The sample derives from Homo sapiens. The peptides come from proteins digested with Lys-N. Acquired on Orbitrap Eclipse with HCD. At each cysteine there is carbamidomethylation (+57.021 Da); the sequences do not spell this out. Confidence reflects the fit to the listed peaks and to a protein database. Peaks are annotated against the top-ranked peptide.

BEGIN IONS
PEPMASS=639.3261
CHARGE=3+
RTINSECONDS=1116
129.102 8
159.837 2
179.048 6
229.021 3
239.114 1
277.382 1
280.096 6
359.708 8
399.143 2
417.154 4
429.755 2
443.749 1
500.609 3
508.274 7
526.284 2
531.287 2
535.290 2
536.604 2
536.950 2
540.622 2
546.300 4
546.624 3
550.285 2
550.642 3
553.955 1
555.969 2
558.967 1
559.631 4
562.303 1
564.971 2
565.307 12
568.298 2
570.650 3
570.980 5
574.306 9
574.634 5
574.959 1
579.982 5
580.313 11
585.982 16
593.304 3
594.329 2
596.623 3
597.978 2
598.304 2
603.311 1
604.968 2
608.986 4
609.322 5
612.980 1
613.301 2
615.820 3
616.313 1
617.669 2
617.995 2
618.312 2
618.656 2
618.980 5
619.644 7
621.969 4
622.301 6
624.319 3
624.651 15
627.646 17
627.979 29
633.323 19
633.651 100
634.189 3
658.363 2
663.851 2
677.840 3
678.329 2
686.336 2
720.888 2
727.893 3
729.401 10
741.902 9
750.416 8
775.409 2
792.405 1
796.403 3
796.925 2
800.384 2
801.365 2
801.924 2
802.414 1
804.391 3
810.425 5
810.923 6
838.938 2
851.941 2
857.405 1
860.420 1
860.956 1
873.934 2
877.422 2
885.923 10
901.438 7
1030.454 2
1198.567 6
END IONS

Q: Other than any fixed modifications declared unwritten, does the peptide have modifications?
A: No, there is none to report.

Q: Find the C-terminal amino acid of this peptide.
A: Cysteine, written C.

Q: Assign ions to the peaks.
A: 179.048 -> y1 +C, 280.096 -> y2 +T, 417.154 -> y3 +H, 686.336 -> y5 +LR, 800.384 -> y6 +N, 901.438 -> y7 +T, 1030.454 -> y8 +E, 1198.567 -> y10 +PA, 677.840 -> y11²⁺ +R, 562.303 -> b4, 359.708 -> b5²⁺ +R, 443.749 -> b7²⁺ +PA, 508.274 -> b8²⁺ +E, 615.820 -> b10²⁺ +TN, 750.416 -> b12²⁺ +LR, 399.143 -> y3-H2O, 804.391 -> y13-NH3²⁺, 885.923 -> y14-NH3²⁺, 550.285 -> b9-NH3²⁺, 663.851 -> b11-NH3²⁺, 741.902 -> b12-NH3²⁺, 810.425 -> b13-NH3²⁺, 860.956 -> b14-NH3²⁺, 633.323 -> precursor-H2O³⁺, 633.651 -> precursor-NH3³⁺, 239.114 -> internal HT, 810.923 -> b13-NH3²⁺+i

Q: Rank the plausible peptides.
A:
1. KYNRRPAETNLRHTC 99%

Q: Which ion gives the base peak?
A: The ion precursor-NH3³⁺ accounts for m/z 633.651: the whole peptide after loss of ammonia.